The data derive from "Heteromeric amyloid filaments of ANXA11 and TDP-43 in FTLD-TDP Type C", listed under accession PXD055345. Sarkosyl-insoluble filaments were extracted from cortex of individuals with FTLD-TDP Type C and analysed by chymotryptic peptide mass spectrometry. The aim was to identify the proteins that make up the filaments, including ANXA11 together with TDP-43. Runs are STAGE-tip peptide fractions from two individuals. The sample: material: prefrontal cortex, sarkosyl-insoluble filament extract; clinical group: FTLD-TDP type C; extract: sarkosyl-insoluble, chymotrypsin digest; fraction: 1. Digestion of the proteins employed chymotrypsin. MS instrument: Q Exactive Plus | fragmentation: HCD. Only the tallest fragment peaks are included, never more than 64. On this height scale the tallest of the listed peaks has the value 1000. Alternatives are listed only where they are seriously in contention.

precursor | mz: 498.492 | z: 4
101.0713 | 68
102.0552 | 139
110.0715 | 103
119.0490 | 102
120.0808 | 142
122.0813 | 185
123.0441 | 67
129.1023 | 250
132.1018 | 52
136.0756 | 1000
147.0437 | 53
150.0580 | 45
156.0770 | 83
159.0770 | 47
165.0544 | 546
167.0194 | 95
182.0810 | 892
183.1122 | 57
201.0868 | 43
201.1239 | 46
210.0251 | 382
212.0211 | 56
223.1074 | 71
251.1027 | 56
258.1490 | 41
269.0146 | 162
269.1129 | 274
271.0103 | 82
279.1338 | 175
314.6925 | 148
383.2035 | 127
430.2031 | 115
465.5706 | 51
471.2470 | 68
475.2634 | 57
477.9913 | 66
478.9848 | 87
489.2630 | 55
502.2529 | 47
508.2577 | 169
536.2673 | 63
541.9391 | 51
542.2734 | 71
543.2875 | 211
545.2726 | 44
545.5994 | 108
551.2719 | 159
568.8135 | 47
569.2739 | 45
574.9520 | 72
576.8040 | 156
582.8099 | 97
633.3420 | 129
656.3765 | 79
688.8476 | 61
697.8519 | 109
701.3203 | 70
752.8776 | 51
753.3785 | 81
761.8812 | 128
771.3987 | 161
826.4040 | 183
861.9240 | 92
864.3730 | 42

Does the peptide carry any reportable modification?
Negative.

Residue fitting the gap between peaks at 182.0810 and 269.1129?
The spacing comes out at 87.0319. That corresponds to serine (S), residue mass 87.0320.

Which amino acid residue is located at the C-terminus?
That is tyrosine (Y).

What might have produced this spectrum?
TGRDIIDKQHTEQEASY
Chance of being right: 0.99

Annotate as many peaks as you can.
182.08 (y1), 269.11 (y2), 159.08 (b2), 430.20 (b4), 543.29 (b5), 656.38 (b6), 771.40 (b7), 582.81 (b10 2+), 697.85 (b12 2+), 465.57 (b12 3+), 761.88 (b13 2+), 508.26 (b13 3+), 826.40 (b14 2+), 551.27 (b14 3+), 861.92 (b15 2+), 574.95 (b15 3+), 251.10 (y2-H2O), 753.38 (b7-H2O), 688.85 (b12-H2O 2+), 752.88 (b13-H2O 2+), 201.09 (int(EA)), 101.07 (Imm-Q), 102.06 (Imm-E), 110.07 (Imm-H), 136.08 (Imm-Y)

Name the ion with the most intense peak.
You are looking at Imm-Y at m/z 136.0756, which corresponds to the immonium ion of tyrosine.